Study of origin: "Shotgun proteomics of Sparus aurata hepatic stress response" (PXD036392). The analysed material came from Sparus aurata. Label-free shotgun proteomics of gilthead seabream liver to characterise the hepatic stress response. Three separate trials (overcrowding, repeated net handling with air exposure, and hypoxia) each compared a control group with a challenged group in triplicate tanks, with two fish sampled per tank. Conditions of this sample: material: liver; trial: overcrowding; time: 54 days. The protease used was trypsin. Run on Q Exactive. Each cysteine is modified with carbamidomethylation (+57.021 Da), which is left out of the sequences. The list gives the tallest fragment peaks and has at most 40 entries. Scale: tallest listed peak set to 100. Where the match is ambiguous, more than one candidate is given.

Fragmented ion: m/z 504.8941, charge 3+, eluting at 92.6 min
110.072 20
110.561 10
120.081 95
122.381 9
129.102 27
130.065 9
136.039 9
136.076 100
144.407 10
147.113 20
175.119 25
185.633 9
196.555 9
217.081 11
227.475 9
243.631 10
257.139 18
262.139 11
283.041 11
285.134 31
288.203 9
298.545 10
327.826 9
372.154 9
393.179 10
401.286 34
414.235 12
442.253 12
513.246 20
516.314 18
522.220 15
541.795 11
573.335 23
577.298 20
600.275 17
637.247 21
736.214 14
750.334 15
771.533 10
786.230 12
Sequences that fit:
* HFIDSYLDEMDK | confident
Chemical formula: C67H97N15O23S; Precursor error: +0.1 ppm; Share of listed intensity explained: 56%; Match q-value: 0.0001; Source protein: Cytochrome P450, family 2, subfamily X, polypeptide 9 (LOC115586055, A0A671VMC7); Protein positions: 316-327; Stretches of unproven order: H1-F2, I3-D4
Interpreted peaks: y1 +K 147.113, y2 +D 262.139, y3 +M 393.179, y4 +E 522.220, y5 +D 637.247, y6 +L 750.334, b2 +HF 285.134, b4 +ID 513.246, b5 +S 600.275, y1-H2O 129.102, a2 257.139, immonium H 110.072, immonium F 120.081, immonium Y 136.076